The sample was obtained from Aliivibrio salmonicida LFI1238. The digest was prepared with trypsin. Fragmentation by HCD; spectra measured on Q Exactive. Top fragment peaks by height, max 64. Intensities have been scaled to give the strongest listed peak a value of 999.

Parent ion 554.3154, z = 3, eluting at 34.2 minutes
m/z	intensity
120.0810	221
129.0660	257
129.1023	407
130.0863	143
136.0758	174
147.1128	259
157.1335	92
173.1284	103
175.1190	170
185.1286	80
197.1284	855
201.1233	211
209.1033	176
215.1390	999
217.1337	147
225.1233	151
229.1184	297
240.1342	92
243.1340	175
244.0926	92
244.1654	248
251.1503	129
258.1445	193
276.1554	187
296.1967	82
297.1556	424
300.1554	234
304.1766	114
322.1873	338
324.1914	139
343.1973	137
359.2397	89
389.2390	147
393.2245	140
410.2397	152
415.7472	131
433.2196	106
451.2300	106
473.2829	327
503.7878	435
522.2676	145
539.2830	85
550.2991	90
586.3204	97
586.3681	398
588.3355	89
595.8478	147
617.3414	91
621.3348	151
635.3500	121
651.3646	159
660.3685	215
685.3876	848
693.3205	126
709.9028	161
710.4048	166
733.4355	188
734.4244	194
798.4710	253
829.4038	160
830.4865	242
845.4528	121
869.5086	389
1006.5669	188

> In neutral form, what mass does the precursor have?
Computed: 1659.924 Da. Method: (m/z − 1.00728) × 3.

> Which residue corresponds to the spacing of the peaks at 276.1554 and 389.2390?
The gap amounts to 113.0836; the matching residue is leucine or isoleucine (L/I) at residue mass 113.0841.

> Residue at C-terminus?
Lysine (K)

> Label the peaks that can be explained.
147.1128 [y1 +K], 276.1554 [y2 +E], 389.2390 [y3 +I], 588.3355 [y5 +AQ], 685.3876 [y6 +P], 343.1973 [y6^2+], 798.4710 [y7 +L], 869.5086 [y8 +A], 1006.5669 [y9 +H], 503.7878 [y9^2+], 595.8478 [y11^2+ +AL], 660.3685 [y12^2+ +E], 709.9028 [y13^2+ +V], 243.1340 [b2 +EI], 129.1023 [y1-H2O], 130.0863 [y1-NH3], 258.1445 [y2-H2O], 651.3646 [y12-H2O^2+], 225.1233 [b2-H2O], 324.1914 [b3-H2O], 845.4528 [b8-H2O], 215.1390 [a2], 157.1335 [int(AL-CO)], 185.1286 [int(AL)], 201.1233 [int(VE-CO)], 209.1033 [int(HA)], 229.1184 [int(VE)], 251.1503 [int(LH)], 297.1556 [int(PAQ)], 300.1554 [int(VEA)], 322.1873 [int(ALH)], 393.2245 [int(ALHA)], 410.2397 [int(LPAQ)], 451.2300 [int(EALH)], 539.2830 [int(PAQIE)], 710.4048 [y13^2+ iso1]

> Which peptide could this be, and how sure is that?
EIVEALHALPAQIEK
Match probability: 0.99

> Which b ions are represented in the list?
b2.